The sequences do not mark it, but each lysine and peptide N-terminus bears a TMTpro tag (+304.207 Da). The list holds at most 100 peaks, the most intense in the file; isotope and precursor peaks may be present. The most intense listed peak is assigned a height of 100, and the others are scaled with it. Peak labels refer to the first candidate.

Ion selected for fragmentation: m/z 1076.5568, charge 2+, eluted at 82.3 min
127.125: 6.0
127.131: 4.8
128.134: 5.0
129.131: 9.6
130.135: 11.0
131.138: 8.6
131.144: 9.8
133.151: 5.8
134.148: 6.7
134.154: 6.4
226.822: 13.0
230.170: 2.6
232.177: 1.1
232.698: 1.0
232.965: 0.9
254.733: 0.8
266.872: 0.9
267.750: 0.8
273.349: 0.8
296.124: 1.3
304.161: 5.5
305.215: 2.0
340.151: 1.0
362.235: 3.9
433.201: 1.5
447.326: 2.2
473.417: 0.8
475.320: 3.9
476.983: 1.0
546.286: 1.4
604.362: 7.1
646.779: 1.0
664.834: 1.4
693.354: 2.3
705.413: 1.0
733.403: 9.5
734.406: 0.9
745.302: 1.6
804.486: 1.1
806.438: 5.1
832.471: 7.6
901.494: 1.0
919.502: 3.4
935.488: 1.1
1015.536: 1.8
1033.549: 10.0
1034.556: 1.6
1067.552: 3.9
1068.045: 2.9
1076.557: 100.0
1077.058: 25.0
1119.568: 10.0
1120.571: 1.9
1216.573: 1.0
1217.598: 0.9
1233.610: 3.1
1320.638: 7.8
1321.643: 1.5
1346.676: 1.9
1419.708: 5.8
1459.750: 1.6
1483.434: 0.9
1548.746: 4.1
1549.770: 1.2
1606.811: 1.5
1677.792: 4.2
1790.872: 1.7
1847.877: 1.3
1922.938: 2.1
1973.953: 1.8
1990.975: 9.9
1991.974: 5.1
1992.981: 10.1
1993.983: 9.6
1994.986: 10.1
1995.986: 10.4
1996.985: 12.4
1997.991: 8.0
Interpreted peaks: 304.161 y_2+ +ER, 433.201 y_3+ +E, 546.286 y_4+ +L, 693.354 y_5+ +F, 806.438 y_6+ +L, 935.488 y_7+ +E, 1119.568 y_9+ +PS, 1233.610 y_10+ +N, 1320.638 y_11+ +S, 1419.708 y_12+ +V, 1548.746 y_13+ +E, 1677.792 y_14+ +E, 1790.872 y_15+ +L, 362.235 b_1+ +G, 475.320 b_2+ +L, 604.362 b_3+ +E, 733.403 b_4+ +E, 832.471 b_5+ +V, 919.502 b_6+ +S, 1033.549 b_7+ +N, 1346.676 b_10+ +PSE, 1459.750 b_11+ +L, 1606.811 b_12+ +F, 1216.573 y_10-NH3+, 901.494 b_6-H2O+, 1015.536 b_7-H2O+, 447.326 a_2+, 705.413 a_4+, 1067.552 precursor-H2O++, 1076.557 precursor++, 305.215 tag ion, 127.125 tag reporter, 127.131 tag reporter, 128.134 tag reporter, 129.131 tag reporter, 130.135 tag reporter, 131.138 tag reporter, 131.144 tag reporter, 133.151 tag reporter, 134.148 tag reporter, 134.154 tag reporter, 734.406 b_4+ iso1, 1034.556 b_7+ iso1, 1068.045 precursor-H2O++ iso1, 1077.058 precursor++ iso1, 1120.571 y_9+ iso1, 1321.643 y_11+ iso1
Proposed sequence: GLEEVSNPSELFLEER
How sure: 0.99
Mods: only the fixed ones | Explained intensity: 74% | Cleavages seen: 13 of 15 | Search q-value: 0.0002 | Species: Bdellovibrio bacteriovorus | Stretches of unproven order: P8-S9, E15-R16

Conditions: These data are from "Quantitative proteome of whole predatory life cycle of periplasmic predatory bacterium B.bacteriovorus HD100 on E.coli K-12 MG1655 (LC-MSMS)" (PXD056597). Sampled organism(s): Bdellovibrio bacteriovorus HD100. Sample conditions: strain: HD100 and K-12 MG1655; material: cell pellet; genotype: wild type; medium: Ca/HEPES buffer. Digestion of the proteins employed trypsin. MS instrument: Orbitrap Fusion Lumos.